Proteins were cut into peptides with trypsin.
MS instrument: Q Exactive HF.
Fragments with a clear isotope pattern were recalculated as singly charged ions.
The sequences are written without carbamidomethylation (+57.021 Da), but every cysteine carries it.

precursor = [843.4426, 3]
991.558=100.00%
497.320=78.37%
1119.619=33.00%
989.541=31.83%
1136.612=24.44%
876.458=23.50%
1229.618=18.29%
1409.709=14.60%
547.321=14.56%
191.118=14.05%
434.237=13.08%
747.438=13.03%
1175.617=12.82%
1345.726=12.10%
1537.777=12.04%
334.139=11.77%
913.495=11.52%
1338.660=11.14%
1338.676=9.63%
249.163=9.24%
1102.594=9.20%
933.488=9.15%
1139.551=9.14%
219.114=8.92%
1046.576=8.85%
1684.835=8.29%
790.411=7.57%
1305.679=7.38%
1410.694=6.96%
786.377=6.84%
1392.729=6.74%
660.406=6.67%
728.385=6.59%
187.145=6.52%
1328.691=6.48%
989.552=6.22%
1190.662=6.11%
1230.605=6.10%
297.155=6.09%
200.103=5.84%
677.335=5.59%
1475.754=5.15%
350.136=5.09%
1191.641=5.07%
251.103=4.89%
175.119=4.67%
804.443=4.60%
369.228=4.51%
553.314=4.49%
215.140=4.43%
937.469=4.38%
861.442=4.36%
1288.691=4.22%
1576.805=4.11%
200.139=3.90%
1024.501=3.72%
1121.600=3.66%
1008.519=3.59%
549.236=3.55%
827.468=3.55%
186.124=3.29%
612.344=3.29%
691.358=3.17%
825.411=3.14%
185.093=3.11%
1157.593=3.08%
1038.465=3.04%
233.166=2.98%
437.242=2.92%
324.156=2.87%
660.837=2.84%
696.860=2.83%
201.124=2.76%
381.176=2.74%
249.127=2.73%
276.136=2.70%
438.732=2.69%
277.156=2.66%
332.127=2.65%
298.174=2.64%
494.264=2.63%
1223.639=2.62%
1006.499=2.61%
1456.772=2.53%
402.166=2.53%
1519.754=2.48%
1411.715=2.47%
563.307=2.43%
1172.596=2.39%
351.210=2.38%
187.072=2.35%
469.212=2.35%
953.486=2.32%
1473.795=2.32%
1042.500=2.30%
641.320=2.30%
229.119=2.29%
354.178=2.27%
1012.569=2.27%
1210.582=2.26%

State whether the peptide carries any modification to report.
None to report.

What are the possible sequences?
  KAPAQGPPEIFSDAQFPSLLSTAR (prob. 0.99)

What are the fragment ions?
* 175.119 = y1
* 185.093 = internal-PS
* 187.072 = internal-DA
* 200.103 = internal-AQ
* 200.139 = b2
* 201.124 = internal-SL
* 276.136 = internal-QF
* 277.156 = b6^2
* 297.155 = internal-PAQ
* 298.174 = internal-PSL
* 324.156 = internal-PPE
* 332.127 = internal-FSD-H2O
* 350.136 = internal-FSD
* 354.178 = internal-PAQG
* 381.176 = internal-GPPE
* 434.237 = y4
* 437.242 = internal-PPEI
* 438.732 = b9^2
* 547.321 = y5
* 553.314 = b6
* 660.406 = y6
* 660.837 = b13-H2O^2
* 696.860 = y13^2
* 747.438 = y7
* 827.468 = y8-NH3
* 876.458 = b9
* 989.541 = b10
* 991.558 = y9
* 1008.519 = y19-NH3^2
* 1102.594 = y10-NH3
* 1119.619 = y10
* 1136.612 = b11
* 1190.662 = y11
* 1223.639 = b12
* 1305.679 = y12
* 1338.676 = b13
* 1392.729 = y13
* 1409.709 = b14
* 1519.754 = b15-H2O
* 1537.777 = b15
* 1684.835 = b16

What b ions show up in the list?
b2, b6, b9, b10, b11, b12, b13, b14, b15 and b16.